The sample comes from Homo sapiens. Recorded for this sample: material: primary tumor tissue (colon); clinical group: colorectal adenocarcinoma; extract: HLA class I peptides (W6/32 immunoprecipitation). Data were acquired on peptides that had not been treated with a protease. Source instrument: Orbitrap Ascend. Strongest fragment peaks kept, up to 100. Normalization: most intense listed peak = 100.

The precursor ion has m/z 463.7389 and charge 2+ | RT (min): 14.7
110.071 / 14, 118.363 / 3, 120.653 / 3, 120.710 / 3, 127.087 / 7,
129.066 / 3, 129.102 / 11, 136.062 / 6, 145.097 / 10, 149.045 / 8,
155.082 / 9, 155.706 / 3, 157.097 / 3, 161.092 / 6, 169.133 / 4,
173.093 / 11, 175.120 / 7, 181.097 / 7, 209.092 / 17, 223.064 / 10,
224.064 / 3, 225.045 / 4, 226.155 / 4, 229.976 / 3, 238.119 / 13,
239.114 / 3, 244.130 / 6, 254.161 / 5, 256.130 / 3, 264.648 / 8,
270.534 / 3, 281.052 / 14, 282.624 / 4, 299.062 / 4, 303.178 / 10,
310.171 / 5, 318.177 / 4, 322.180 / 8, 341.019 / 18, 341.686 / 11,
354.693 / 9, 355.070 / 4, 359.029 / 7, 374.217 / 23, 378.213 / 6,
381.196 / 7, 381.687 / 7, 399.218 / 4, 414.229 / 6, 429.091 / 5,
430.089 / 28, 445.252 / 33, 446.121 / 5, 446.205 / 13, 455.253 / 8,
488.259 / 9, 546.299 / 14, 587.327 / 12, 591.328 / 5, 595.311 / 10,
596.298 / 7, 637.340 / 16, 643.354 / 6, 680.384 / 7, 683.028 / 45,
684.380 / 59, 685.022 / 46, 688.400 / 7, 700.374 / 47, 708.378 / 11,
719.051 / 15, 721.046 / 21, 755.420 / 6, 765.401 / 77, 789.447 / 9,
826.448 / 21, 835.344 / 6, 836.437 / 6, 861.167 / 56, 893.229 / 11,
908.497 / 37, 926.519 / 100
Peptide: EPGPTAAQR, probability 99%
Chemical formula: C38H63N13O14; Share of listed intensity explained: 17%; Bond coverage: 8 of 8; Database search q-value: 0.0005; Species: Homo sapiens
Identified fragments: 175.120 = y1 | 209.092 = b2-H2O | 256.130 = a3 | 264.648 = y5-H2O^2 | 303.178 = y2 | 322.180 = y6^2 | 341.686 = y7-H2O^2 | 374.217 = y3 | 399.218 = y8^2 | 445.252 = y4 | 546.299 = y5 | 643.354 = y6 | 700.374 = y7